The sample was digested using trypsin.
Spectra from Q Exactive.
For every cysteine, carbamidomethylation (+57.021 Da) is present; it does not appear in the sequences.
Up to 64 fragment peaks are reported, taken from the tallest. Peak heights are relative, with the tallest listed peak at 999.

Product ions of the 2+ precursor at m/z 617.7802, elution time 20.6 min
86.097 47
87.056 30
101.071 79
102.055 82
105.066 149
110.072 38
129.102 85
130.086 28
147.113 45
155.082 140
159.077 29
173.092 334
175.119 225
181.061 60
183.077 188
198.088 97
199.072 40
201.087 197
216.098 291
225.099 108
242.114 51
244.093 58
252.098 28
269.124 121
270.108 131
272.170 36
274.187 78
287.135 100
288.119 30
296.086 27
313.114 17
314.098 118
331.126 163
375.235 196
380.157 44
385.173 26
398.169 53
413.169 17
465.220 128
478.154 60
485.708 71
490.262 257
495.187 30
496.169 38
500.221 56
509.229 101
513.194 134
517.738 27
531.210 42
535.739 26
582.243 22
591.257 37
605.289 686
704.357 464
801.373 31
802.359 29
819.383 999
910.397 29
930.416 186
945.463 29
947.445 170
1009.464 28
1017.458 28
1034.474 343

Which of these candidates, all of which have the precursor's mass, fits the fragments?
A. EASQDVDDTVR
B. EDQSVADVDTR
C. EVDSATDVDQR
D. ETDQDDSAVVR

Candidate A: EASQDVDDTVR.

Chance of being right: 99%
Annotation: 175.119 y1; 274.187 y2; 375.235 y3; 490.262 y4; 605.289 y5; 704.357 y6; 819.383 y7; 947.445 y8; 1034.474 y9; 517.738 y9^2; 201.087 b2; 288.119 b3; 531.210 b5; 801.373 y7-H2O; 802.359 y7-NH3; 930.416 y8-NH3; 465.220 y8-H2O^2; 509.229 y9-NH3^2; 183.077 b2-H2O; 270.108 b3-H2O; 398.169 b4-H2O; 513.194 b5-H2O; 102.055 a1; 173.092 a2; 159.077 internal-AS; 198.088 internal-SQ-H2O; 216.098 internal-SQ; 244.093 internal-QD; 269.124 internal-ASQ-H2O; 287.135 internal-ASQ; 313.114 internal-SQD-H2O; 331.126 internal-SQD; 101.071 immonium Q